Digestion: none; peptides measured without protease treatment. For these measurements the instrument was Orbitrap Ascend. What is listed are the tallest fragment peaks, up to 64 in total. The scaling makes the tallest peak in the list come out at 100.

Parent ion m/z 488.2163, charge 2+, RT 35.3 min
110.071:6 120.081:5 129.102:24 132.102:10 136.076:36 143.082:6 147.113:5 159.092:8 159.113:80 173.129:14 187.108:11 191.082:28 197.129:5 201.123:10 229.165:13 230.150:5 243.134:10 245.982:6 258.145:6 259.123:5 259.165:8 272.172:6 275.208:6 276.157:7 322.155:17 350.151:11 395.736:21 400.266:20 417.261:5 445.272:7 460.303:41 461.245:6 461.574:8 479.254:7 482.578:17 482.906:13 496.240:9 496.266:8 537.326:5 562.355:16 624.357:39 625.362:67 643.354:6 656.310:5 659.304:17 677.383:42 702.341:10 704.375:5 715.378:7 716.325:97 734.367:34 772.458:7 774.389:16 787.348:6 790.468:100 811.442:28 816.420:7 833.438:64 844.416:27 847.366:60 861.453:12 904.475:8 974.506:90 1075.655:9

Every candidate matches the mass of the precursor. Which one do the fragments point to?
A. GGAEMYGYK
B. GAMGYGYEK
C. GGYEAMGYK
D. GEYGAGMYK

The answer is B, GAMGYGYEK. Totals of matched b and y ions: 1 for A, 6 for B, 1 for C and 1 for D.

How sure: secure, 99%
Peak labels: 129.102 [y1-H2O]; 136.076 [immonium Y]; 147.113 [y1]; 258.145 [y2-H2O]; 276.157 [y2]; 350.151 [y6-NH3(2+)]; 496.240 [y4]; 659.304 [y5]; 716.325 [y6]; 847.366 [y7]
Looks chimeric with: AAVDRTTEL [z=2] - 132.102 [y1]; 143.082 [b2]; 715.378 [b7]; 734.367 [y6]; 833.438 [y7]; 844.416 [b8]; 904.475 [y8]